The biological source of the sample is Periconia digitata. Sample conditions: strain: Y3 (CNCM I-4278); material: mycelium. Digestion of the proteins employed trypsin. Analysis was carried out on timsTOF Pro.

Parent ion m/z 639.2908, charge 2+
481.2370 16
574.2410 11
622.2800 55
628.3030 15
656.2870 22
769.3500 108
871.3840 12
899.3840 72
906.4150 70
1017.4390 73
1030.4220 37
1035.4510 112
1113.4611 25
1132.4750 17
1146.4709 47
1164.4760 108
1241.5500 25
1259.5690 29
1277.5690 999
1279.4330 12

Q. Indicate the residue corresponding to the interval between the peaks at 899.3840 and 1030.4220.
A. The observed gap, 131.0380, agrees with the residue mass of methionine (M), 131.0405.

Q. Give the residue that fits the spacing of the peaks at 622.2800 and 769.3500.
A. The residue mass of phenylalanine (F) is 147.0684, which matches the gap of 147.0700.

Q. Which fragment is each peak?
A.
622.2800	y(5)
769.3500	y(6)
906.4150	y(7)
1035.4510	y(8)
899.3840	b(7)
1030.4220	b(8)
1017.4390	y(8)-H2O
1146.4709	y(9)-H2O
574.2410	y(9)-NH3(2+)
1113.4611	b(9)-H2O
871.3840	a(7)
1277.5690	precursor

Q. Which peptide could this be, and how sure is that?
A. LEEHFNEMTK (prob. 99%)

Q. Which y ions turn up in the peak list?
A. y5, y6, y7 and y8.

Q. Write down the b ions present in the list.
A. b7 and b8.

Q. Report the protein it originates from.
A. Uncharacterized protein (PDIGIT_LOCUS7398, A0A9W4XR09), residues 90 to 99.